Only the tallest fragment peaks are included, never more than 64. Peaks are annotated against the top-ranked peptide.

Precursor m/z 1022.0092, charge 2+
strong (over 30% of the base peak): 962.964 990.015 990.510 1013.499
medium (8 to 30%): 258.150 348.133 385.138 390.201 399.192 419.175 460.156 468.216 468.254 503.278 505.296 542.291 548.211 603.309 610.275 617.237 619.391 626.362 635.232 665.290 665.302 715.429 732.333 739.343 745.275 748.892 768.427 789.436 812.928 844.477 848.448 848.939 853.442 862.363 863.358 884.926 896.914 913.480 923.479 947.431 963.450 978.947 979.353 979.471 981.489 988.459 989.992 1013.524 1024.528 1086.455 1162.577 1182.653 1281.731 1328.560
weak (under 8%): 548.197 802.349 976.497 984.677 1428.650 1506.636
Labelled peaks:
y3: 390.201
y4: 503.278
y6: 715.429
y7: 844.477
y14^2: 812.928
y15^2: 848.448
b5: 548.197
b6: 635.232
b8: 862.363
b10: 1086.455
b12: 1328.560
b16^2: 884.926
y2-NH3: 258.150
b7-H2O: 745.275
precursor-NH3^2: 1013.499
Best candidate: M[Oxidation]AEAESQVSHLEVILDQK
Confidence in the match: confident
PTMs: oxidation on M1; Calculated mass: 2041.9990 Da; Intensity explained: 28%; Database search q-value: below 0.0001; Protein: ERC protein 2 (ERC2, O15083); Residues: 332-349; Species: Homo sapiens; Measured neutral mass: 2042.004 Da; Order not fixed by the main ion series: M1-E3, Q7-V8, S9-H10, V13-I14, Q17-K18

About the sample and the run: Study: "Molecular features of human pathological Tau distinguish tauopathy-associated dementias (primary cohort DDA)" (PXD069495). Sampled organism(s): Homo sapiens. Proteolysis was carried out with trypsin. The instrument was timsTOF Pro.